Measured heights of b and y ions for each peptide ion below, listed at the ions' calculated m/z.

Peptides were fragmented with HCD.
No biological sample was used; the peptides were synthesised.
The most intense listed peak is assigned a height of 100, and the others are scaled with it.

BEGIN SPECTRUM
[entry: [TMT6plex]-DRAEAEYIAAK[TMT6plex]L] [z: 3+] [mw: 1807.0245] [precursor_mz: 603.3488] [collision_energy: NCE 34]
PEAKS
* 132.1019  3 [y1]
* 251.1528  7 [b2^2]
* 345.1971  6 [b1]
* 351.1926  19 [b4^2]
* 386.7112  7 [b5^2]
* 451.2325  84 [b6^2]
* 489.3598  33 [y2]
* 532.7642  82 [b7^2]
* 560.3969  53 [y3]
* 589.3062  52 [b8^2]
* 624.8247  44 [b9^2]
* 631.4340  100 [y4]
* 660.3433  13 [b10^2]
* 701.3780  2 [b4]
* 732.4246  5 [y11^2]
* 744.5181  19 [y5]
* 772.4151  3 [b5]
* 901.4577  19 [b6]
* 907.5814  10 [y6]
* 1064.5210  20 [b7]
* 1107.6611  1 [y8]
* 1177.6051  3 [b8]
* 1248.6422  4 [b9]
* 1319.6793  4 [b10]
END SPECTRUM

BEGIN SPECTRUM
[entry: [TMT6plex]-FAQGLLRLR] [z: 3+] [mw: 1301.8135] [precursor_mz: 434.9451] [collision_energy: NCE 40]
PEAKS
* 175.1190  100 [y1]
* 222.6557  2 [y3^2]
* 279.1977  6 [y4^2]
* 288.2030  42 [y2]
* 335.7398  4 [y5^2]
* 364.2505  9 [y6^2]
* 377.2386  100 [b1]
* 428.2798  18 [y7^2]
* 444.3041  5 [y3]
* 448.2757  99 [b2]
* 463.7983  34 [y8^2]
* 508.3161  10 [b7^2]
* 557.3882  7 [y4]
* 576.3343  39 [b3]
* 633.3558  72 [b4]
* 670.4722  3 [y5]
* 727.4937  14 [y6]
* 746.4398  15 [b5]
* 855.5523  6 [y7]
* 859.5239  6 [b6]
* 926.5894  10 [y8]
END SPECTRUM

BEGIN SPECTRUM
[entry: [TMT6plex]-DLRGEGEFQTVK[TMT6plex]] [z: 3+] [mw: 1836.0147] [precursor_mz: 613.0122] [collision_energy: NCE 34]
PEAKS
* 238.1757  3 [y2^2]
* 288.6996  1 [y3^2]
* 307.6948  21 [b3^2]
* 336.2055  7 [b4^2]
* 345.1971  71 [b1]
* 352.7289  1 [y4^2]
* 376.2757  100 [y1]
* 400.7268  36 [b5^2]
* 429.2375  8 [b6^2]
* 458.2812  5 [b2]
* 475.3441  51 [y2]
* 493.7589  66 [b7^2]
* 567.2931  17 [b8^2]
* 576.3918  66 [y3]
* 614.3823  2 [b3]
* 631.3223  38 [b9^2]
* 681.8462  19 [b10^2]
* 690.3777  2 [y10^2]
* 704.4504  14 [y4]
* 731.3804  9 [b11^2]
* 746.9197  49 [y11^2]
* 800.4464  2 [b5]
* 851.5188  10 [y5]
* 986.5104  5 [b7]
* 1037.5829  5 [y7]
* 1133.5789  3 [b8]
* 1223.6470  3 [y9]
* 1261.6375  2 [b9]
* 1362.6851  1 [b10]
END SPECTRUM

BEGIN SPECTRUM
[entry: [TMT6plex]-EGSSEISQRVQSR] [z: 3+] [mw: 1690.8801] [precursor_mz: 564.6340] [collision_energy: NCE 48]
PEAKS
* 175.1190  100 [y1]
* 262.1510  32 [y2]
* 323.1932  5 [y5^2]
* 359.2128  37 [b1]
* 387.2225  6 [y6^2]
* 390.2096  31 [y3]
* 416.2343  24 [b2]
* 430.7385  6 [y7^2]
* 487.2805  22 [y8^2]
* 489.2780  40 [y4]
* 503.2663  43 [b3]
* 551.8018  2 [y9^2]
* 590.2983  56 [b4]
* 595.3178  2 [y10^2]
* 602.3120  6 [b9^2]
* 638.8339  2 [y11^2]
* 651.8462  1 [b10^2]
* 667.3445  10 [y12^2]
* 715.8755  2 [b11^2]
* 719.3409  66 [b5]
* 759.3915  4 [b12^2]
* 832.4250  7 [b6]
* 860.4697  1 [y7]
* 919.4570  3 [b7]
* 1047.5156  2 [b8]
END SPECTRUM

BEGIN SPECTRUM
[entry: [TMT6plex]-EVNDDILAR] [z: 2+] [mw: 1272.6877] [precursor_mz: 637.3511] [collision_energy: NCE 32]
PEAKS
* 175.1190  59 [y1]
* 246.1561  7 [y2]
* 359.2128  33 [b1]
* 458.2812  13 [b2]
* 472.3242  100 [y4]
* 572.3242  8 [b3]
* 587.3511  48 [y5]
* 687.3511  36 [b4]
* 702.3781  4 [y6]
* 802.3781  97 [b5]
* 816.4210  9 [y7]
* 915.4894  51 [y8]
* 1028.5461  18 [b7]
* 1099.5833  14 [b8]
END SPECTRUM

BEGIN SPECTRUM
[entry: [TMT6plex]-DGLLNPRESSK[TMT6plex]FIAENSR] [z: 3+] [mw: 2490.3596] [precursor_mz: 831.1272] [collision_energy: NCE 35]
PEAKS
* 175.1190  100 [y1]
* 262.1510  22 [y2]
* 345.1971  89 [b1]
* 376.1939  56 [y3]
* 402.2186  22 [b2]
* 498.2954  22 [b7^2]
* 515.3027  56 [b3]
* 576.2736  22 [y5]
* 628.3867  44 [b4]
* 684.3777  11 [y10^2]
* 742.4297  67 [b5]
* 828.4777  11 [b11^2]
* 836.4261  11 [y7]
* 875.4759  33 [y13^2]
* 902.0119  22 [b12^2]
* 932.4974  22 [y14^2]
* 958.5539  11 [b13^2]
* 1058.5938  22 [b15^2]
* 1074.0922  100 [y17^2]
* 1159.1312  56 [b17^2]
* 1367.7480  11 [y10]
END SPECTRUM

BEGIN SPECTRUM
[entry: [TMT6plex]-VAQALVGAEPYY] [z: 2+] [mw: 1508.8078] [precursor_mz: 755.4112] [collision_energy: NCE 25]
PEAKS
* 182.0812  2 [y1]
* 329.2386  2 [b1]
* 345.1445  18 [y2]
* 400.2757  1 [b2]
* 442.1973  100 [y3]
* 528.3343  2 [b3]
* 571.2399  5 [y4]
* 599.3714  8 [b4]
* 699.2985  1 [y6]
* 712.4555  20 [b5]
* 798.3668  2 [y7]
* 811.5239  29 [b6]
* 868.5453  8 [b7]
* 939.5825  16 [b8]
* 1068.6251  86 [b9]
END SPECTRUM

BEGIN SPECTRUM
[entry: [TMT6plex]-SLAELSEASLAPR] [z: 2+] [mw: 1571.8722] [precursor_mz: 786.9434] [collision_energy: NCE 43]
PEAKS
* 175.1190  29 [y1]
* 272.1717  54 [y2]
* 317.2022  92 [b1]
* 343.2088  19 [y3]
* 430.2863  51 [b2]
* 456.2929  12 [y4]
* 501.3234  52 [b3]
* 543.3250  13 [y5]
* 614.3621  50 [y6]
* 630.3660  100 [b4]
* 743.4501  46 [b5]
* 830.4821  40 [b6]
* 943.5208  27 [y9]
* 959.5247  29 [b7]
* 1030.5618  17 [b8]
* 1072.5634  15 [y10]
* 1117.5939  16 [b9]
* 1143.6005  24 [y11]
* 1230.6779  2 [b10]
* 1256.6844  14 [y12]
* 1301.7150  2 [b11]
* 1398.7678  7 [b12]
END SPECTRUM

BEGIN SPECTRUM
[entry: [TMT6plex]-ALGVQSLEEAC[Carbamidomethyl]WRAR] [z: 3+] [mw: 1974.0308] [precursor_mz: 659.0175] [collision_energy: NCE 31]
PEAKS
* 175.1190  100 [y1]
* 201.6322  6 [y3^2]
* 246.1561  20 [y2]
* 294.6719  7 [y4^2]
* 301.2073  39 [b1]
* 402.2572  6 [y3]
* 410.2057  85 [y6^2]
* 414.2914  16 [b2]
* 471.3128  36 [b3]
* 474.7271  71 [y7^2]
* 539.2484  8 [y8^2]
* 570.3813  49 [b4]
* 588.3365  10 [y4]
* 595.7904  7 [y9^2]
* 698.4398  45 [b5]
* 748.3671  7 [y5]
* 781.3806  35 [y13^2]
* 785.4719  61 [b6]
* 819.4042  13 [y6]
* 837.9227  45 [y14^2]
* 865.4483  50 [b13^2]
* 898.5559  23 [b7]
* 900.9669  56 [b14^2]
* 948.4468  11 [y7]
* 1027.5985  33 [b8]
* 1077.4894  12 [y8]
* 1156.6411  32 [b9]
END SPECTRUM

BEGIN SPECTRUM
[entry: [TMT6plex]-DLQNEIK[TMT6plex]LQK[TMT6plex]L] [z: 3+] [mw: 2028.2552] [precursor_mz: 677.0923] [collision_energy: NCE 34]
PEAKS
* 345.1971  100 [b1]
* 458.2812  32 [b2]
* 489.3598  39 [y2]
* 544.3838  36 [y5^2]
* 586.3398  31 [b3]
* 600.9258  55 [y6^2]
* 617.4184  39 [y3]
* 650.3873  80 [b7^2]
* 665.4471  14 [y7^2]
* 700.3827  20 [b4]
* 706.9293  29 [b8^2]
* 722.4686  22 [y8^2]
* 730.5024  37 [y4]
* 770.9586  21 [b9^2]
* 786.4979  16 [y9^2]
* 829.4253  32 [b5]
* 843.0399  32 [y10^2]
* 942.5094  16 [b6]
* 1087.7604  9 [y5]
* 1200.8444  2 [y6]
END SPECTRUM

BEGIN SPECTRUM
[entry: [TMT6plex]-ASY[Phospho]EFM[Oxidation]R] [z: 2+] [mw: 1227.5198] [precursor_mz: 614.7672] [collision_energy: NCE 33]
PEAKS
* 175.1190  100 [y1]
* 301.2073  38 [b1]
* 322.1544  13 [y2]
* 388.2393  7 [b2]
* 469.2228  16 [y3]
* 598.2654  3 [y4]
* 631.2690  12 [b3]
* 760.3116  65 [b4]
* 907.3800  59 [b5]
* 928.3270  7 [y6]
* 1054.4154  16 [b6]
END SPECTRUM